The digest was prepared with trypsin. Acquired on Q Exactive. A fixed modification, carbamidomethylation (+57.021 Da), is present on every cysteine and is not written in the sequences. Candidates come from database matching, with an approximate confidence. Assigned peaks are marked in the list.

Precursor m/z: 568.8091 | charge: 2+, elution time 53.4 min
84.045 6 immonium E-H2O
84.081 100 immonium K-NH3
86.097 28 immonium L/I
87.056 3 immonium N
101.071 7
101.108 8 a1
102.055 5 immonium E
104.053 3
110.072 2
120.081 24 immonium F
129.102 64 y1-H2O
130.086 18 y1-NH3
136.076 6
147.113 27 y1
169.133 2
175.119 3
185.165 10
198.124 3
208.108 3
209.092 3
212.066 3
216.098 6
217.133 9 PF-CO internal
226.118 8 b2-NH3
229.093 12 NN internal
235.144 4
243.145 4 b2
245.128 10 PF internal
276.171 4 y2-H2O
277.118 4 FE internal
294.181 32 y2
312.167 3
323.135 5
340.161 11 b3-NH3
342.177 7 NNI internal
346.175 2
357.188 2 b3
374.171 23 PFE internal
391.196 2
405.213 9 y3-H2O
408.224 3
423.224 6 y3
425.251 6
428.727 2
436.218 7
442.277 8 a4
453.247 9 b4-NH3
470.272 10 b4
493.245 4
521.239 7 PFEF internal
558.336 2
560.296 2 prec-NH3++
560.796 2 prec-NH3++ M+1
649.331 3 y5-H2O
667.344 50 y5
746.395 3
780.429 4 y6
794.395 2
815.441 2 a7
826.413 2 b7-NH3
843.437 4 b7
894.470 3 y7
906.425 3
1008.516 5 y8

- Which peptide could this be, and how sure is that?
  KNNIPFEFK
Certainty: 99%
Other candidates: n/a